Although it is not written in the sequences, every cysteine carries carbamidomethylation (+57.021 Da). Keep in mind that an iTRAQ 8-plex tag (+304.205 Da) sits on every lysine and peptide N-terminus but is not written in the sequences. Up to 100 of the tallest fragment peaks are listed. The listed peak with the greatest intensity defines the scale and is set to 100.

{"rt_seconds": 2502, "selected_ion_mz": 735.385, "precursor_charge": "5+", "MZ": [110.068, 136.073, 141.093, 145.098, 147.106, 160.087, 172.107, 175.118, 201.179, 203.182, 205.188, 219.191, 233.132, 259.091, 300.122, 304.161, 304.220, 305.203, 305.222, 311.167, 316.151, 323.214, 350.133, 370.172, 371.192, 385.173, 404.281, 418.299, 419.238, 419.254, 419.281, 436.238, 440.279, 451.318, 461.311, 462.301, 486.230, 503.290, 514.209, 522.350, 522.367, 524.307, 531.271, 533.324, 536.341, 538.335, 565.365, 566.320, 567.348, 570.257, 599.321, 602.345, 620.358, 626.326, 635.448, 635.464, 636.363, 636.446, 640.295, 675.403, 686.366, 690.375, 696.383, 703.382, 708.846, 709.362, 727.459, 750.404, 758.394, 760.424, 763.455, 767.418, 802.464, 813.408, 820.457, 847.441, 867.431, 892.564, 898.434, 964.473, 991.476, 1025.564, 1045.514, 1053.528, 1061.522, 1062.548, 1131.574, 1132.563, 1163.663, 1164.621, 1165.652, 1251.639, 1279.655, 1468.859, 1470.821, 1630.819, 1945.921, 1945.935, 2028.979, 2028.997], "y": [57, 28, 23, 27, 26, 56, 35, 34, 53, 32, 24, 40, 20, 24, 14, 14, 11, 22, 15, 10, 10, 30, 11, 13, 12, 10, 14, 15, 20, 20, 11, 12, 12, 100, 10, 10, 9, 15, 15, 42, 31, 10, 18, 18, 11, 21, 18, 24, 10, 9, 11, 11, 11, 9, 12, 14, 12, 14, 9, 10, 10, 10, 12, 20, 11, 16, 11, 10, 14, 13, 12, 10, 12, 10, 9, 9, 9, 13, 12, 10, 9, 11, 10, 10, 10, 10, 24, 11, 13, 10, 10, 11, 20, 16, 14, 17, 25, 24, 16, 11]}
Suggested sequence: NFHGSVDAFHVN[+0.9840]TVDTTGAGDSFVGSLLAK
Reliability: 0.50
Could also be: NFHGSVDAFHVNTVDTTGAGDSFVGSLLAK via the M+1 peak 0.40
Interpreted peaks, assuming the first:
m/z 451.318: y1
m/z 522.350: y2
m/z 635.448: y3
m/z 892.564: y6
m/z 1468.859: y12
m/z 419.254: b1
m/z 566.320: b2
m/z 703.382: b3
m/z 847.441: b5
m/z 1061.522: b7
m/z 531.271: b7²⁺
m/z 1132.563: b8
m/z 1279.655: b9
m/z 708.846: b10²⁺
m/z 758.394: b11²⁺
m/z 1630.819: b12
m/z 1945.935: b15
m/z 686.366: b3-NH3
m/z 964.473: b15-H2O²⁺
m/z 2028.979: b16-H2O
m/z 538.335: a2
m/z 1251.639: a9
m/z 316.151: int VN[+0.9840]T
m/z 350.133: int DSF

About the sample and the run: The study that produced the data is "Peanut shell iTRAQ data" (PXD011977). The specimen is from Arachis hypogaea. Enzyme used for proteolysis: trypsin. Mass spectrometer: TripleTOF 5600.